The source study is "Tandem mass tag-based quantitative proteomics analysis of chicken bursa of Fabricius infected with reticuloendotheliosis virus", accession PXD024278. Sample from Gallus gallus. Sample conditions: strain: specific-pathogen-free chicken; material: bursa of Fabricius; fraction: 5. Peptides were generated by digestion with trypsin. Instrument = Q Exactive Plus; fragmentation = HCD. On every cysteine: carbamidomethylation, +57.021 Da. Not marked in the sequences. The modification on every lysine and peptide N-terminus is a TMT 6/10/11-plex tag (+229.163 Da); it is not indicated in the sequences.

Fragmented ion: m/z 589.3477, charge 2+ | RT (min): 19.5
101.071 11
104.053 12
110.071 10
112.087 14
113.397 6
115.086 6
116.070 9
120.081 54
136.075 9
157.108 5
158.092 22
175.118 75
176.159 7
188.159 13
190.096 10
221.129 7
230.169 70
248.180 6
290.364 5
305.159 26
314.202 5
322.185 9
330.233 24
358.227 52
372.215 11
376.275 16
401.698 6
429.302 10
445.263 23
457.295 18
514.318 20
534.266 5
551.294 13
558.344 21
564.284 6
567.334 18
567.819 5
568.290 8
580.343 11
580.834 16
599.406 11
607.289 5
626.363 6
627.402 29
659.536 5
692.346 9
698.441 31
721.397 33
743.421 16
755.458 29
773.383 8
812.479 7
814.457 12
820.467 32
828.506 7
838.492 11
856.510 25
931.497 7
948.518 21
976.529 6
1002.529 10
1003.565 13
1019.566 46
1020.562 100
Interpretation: QVGLAGTFR
Estimated confidence: near certain, 99%
Mods: only the fixed ones | Formula: C50[13C]4H89N14[15N]O14 | Calculated monoisotopic mass: 1176.6818 Da | Intensity explained: 58% | Backbone bonds with an ion: 8 of 8 | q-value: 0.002 | Neutral mass: 1176.681 Da | Order taken from the database: none
Peak assignments:
imm Q: 101.07
imm R-NH3: 112.09
imm F: 120.08
y1-H2O: 157.11
y1-NH3: 158.09
y1: 175.12
tag ion: 230.17
y2-NH3: 305.16
y2: 322.19
a1: 330.23
b1: 358.23
a2: 429.30
b2: 457.30
b3: 514.32
y5-NH3: 534.27
y5: 551.29
parent-H2O++: 580.34
parent-NH3++: 580.83
a4: 599.41
b4: 627.40
b5: 698.44
y7: 721.40
b6: 755.46
y8: 820.47
b7-H2O: 838.49
b7: 856.51
b8: 1003.57